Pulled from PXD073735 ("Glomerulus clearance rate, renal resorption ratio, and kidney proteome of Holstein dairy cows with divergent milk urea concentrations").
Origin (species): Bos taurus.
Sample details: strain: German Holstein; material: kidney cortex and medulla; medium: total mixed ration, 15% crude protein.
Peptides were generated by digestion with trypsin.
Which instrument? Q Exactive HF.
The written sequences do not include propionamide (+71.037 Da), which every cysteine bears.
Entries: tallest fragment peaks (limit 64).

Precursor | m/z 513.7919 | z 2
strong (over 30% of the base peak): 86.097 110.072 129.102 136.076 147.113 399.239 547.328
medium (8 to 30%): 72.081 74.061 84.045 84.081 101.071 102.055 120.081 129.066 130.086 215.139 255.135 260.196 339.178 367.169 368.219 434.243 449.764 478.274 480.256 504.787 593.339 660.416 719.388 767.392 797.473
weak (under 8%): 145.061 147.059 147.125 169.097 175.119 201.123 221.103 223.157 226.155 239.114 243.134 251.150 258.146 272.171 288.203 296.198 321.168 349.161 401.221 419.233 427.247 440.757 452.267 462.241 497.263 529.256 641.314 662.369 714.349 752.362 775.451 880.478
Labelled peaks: 86.097 is immonium L/I, 129.102 is y(1)-H2O, 399.239 is y(6)++, 147.113 is y(1), 110.072 is immonium H, 547.328 is y(4), 660.416 is y(5), 504.787 is precursor-H2O++, 84.081 is immonium K-NH3, 130.086 is y(1)-NH3, 449.764 is y(7)++, 367.169 is b(4), 434.243 is y(3), 260.196 is y(2), 74.061 is immonium T, 593.339 is b(6), 480.256 is b(5), 797.473 is y(6), 478.274 is y(8)++, 101.071 is a(2), 339.178 is a(4), 767.392 is b(7), 129.066 is b(2), 239.114 is int TH, 401.221 is int ILC, 223.157 is int HI-CO, 251.150 is int HI, 440.757 is y(7)-H2O++, 221.103 is int TH-H2O, 349.161 is b(4)-H2O, 462.241 is b(5)-H2O, 880.478 is b(8)
Best match: AGTHILCIK (high)
Mods: only the fixed ones
Theoretical neutral mass: 1025.5692 Da
Mass error: +0.1 ppm
Backbone bonds with an ion: 8 of 8
Protein's organism: Bos taurus
Neutral mass: 1025.569 Da